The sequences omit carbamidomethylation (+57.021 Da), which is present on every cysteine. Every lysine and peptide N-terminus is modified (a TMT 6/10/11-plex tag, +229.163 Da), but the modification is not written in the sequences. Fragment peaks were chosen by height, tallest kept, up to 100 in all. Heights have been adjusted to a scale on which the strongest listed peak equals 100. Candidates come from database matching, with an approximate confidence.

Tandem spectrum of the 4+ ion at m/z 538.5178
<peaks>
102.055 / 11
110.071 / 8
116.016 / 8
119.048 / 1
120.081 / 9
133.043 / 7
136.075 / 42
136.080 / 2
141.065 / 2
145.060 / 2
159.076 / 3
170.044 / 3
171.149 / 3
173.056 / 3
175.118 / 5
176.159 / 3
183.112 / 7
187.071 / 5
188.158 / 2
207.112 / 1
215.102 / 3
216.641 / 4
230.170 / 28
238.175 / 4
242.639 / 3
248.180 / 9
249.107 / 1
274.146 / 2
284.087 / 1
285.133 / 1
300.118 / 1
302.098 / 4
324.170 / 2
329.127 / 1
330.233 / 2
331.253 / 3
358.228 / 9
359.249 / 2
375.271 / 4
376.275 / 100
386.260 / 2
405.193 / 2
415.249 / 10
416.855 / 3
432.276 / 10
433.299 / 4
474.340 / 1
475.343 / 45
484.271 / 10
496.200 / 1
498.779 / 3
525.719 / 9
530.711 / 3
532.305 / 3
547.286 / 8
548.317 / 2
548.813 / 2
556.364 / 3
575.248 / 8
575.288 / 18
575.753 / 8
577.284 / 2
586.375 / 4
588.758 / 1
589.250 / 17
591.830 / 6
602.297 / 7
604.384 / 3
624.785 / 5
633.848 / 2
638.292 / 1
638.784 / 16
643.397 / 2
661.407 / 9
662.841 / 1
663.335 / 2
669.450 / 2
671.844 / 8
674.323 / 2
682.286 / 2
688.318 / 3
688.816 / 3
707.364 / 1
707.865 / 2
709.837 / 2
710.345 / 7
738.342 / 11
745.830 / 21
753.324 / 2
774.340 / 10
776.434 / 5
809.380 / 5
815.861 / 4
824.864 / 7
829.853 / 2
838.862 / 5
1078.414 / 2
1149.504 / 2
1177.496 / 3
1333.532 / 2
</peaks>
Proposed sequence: QGCYACSVVVDGEVK with a sodium ion in place of a proton (+21.982 Da); the site is not settled
How sure: very likely, 90%
Close rivals: -
Labelled peaks:
  102.055 E immonium
  133.043 C(cam) immonium
  136.075 Y immonium
  159.076 int GE-CO
  187.071 int GE
  230.170 whole tag
  238.175 y2 2+
  330.233 a1
  358.228 b1
  359.249 y1-NH3
  376.275 y1
  415.249 b2
  475.343 y2
  498.779 y7 2+
  547.286 a3
  548.317 y8 2+
  548.813 y8 2+ isotope
  586.375 y3-H2O
  591.830 y9 2+
  604.384 y3
  643.397 y4-H2O
  661.407 y4
  662.841 y10-H2O 2+
  663.335 y10-NH3 2+
  671.844 y10 2+
  707.364 y11 2+
  707.865 y11 2+ isotope
  710.345 a4
  738.342 b4
  809.380 b5

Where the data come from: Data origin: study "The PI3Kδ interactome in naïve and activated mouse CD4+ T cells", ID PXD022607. The sample under study is from Mus musculus. Experimental condition: material: CD4+ T cell blasts; extract: streptavidin affinity purification; mixed: p110δ-AviTag vs control pull-down, unstimulated vs TCR-stimulated. Proteins were proteolysed with trypsin. MS/MS on Q Exactive Plus, fragmentation by HCD.